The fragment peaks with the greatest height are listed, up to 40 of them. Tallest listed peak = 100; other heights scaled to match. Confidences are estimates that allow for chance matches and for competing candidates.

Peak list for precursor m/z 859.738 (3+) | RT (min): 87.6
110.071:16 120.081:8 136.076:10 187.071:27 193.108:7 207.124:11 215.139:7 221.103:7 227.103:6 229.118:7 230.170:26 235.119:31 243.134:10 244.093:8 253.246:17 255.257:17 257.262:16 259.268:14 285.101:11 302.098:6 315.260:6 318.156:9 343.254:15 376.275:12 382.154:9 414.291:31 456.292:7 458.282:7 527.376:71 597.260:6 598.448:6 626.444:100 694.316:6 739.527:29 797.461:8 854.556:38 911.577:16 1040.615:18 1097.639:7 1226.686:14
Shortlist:
* [+229.1629]-IALVIDGEGELEM[+15.9949]AC[+45.9877]PHMPSSS - 45%
* [+229.1629]-IALVIDGEGELEMAC[+45.9877]PHM[+15.9949]PSSS - 30%
* [+229.1629]-IALVIDGEGELEMAC[+45.9877]PH[+15.9949]MPSSS - 5%
The doubt is over which residue is modified.
Neutral mass: 2576.192 Da
Peak assignments (first sequence):
110.071 16 immonium H
120.081 8 ?
136.076 10 ?
187.071 27 internal GE
193.108 7 ?
207.124 11 internal PH-CO
215.139 7 internal EL-CO
221.103 7 ?
227.103 6 ?
229.118 7 internal ID
230.170 26 intact tag
235.119 31 internal PH
243.134 10 internal EL
244.093 8 internal GEG
253.246 17 ?
255.257 17 ?
257.262 16 ?
259.268 14 ?
285.101 11 ?
302.098 6 internal DGE
315.260 6 a1
318.156 9 ?
343.254 15 b1
376.275 12 ?
382.154 9 ?
414.291 31 b2
456.292 7 ?
458.282 7 ?
527.376 71 b3
597.260 6 ?
598.448 6 a4
626.444 100 b4
694.316 6 ?
739.527 29 b5
797.461 8 ?
854.556 38 b6
911.577 16 b7
1040.615 18 b8
1097.639 7 b9
1226.686 14 b10

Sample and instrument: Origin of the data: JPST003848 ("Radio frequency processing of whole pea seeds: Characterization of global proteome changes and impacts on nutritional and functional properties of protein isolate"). The sample derives from Lathyrus oleraceus subsp. oleraceus. Experimental condition: material: seed protein isolate. Digestion of the proteins employed trypsin. The measurements were made on Q Exactive.